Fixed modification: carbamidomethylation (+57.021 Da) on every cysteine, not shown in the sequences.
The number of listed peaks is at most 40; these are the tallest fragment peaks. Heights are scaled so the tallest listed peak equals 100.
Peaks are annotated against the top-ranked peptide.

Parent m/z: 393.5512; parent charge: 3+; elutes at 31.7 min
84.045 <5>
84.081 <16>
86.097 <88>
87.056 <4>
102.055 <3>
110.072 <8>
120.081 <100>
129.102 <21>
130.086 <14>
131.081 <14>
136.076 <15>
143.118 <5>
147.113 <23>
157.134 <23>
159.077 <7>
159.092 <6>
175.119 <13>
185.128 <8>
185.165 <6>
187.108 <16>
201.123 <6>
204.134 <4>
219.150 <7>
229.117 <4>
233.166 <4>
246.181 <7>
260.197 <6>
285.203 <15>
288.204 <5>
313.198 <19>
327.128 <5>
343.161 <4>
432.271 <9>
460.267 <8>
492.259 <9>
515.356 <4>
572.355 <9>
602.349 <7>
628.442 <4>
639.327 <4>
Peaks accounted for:
120.08  Imm-F
147.11  y1
129.10  y1-H2O
313.20  b3
84.08  Imm-K-NH3
285.20  a3
130.09  y1-NH3
432.27  a4
460.27  b4
246.18  y2
327.13  internal PDN
87.06  Imm-N
Rank 1: RGVFPDNFVK - 90%
Mods: none; Molecular formula: C55H83N15O14; Calculated mass: 1177.6244 Da; Matched intensity: 45%; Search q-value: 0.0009; Protein's organism: Homo sapiens; Neutral mass: 1177.632 Da; Stretches of unproven order: R1-V3, P5-F8

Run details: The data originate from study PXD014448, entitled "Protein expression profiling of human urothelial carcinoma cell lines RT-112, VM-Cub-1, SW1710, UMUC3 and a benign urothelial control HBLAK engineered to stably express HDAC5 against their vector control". Source organism: Homo sapiens. Recorded for this sample: strain: UM-UC-3; material: cultured cells; genotype: HDAC5 overexpression (lentiviral); health: urothelial carcinoma; medium: DMEM GlutaMAX with 10% fetal calf serum. The digest was prepared with trypsin. The peptide ions were fragmented by HCD; the mass spectrometer was Q Exactive.